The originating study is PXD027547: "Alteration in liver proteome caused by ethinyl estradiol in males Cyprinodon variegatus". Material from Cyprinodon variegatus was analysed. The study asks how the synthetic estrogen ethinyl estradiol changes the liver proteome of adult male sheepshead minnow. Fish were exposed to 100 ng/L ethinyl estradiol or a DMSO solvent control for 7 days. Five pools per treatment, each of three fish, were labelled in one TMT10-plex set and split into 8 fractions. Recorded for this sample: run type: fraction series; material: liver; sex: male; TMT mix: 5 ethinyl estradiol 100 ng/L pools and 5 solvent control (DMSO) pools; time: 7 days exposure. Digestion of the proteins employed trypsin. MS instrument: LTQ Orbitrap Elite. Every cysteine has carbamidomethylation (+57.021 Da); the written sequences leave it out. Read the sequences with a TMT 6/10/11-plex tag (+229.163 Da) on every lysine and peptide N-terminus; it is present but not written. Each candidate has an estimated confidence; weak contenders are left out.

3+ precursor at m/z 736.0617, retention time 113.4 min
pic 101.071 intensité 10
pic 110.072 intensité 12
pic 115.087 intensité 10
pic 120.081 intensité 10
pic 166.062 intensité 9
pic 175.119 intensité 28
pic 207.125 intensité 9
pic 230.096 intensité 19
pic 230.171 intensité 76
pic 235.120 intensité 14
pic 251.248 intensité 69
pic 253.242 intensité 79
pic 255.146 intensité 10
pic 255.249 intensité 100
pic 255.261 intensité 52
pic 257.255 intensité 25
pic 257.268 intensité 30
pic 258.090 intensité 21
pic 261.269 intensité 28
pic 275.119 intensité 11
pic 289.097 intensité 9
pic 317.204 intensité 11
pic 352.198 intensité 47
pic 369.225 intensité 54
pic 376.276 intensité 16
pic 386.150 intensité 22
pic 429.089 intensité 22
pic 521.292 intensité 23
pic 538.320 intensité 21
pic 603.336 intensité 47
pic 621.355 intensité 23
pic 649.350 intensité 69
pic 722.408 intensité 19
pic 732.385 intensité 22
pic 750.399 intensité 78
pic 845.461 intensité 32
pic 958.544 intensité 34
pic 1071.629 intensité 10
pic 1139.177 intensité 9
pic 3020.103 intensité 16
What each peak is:
101.071	imm Q
110.072	imm H
120.081	imm F
175.119	y(1)
207.125	internal PH-CO
230.096	internal PC-CO
230.171	intact tag
235.120	internal PH
255.146	y(2)-NH3
258.090	internal PC
289.097	internal CQ
317.204	b(1)
352.198	y(3)-NH3
369.225	y(3)
386.150	internal PCQ
521.292	b(3)
603.336	y(5)
621.355	a(4)
649.350	b(4)
722.408	a(5)
732.385	y(6)
750.399	b(5)
845.461	y(7)
958.544	y(8)
1071.629	y(9)
Possible identities:
  SFGQTPCQLLIEPHPPR (confidence 99%)
Formula: C96[13C]4H157N26[15N]O27S; Share of listed intensity explained: 59%; Bonds covered: 11 of 16; Neutral mass: 2205.163 Da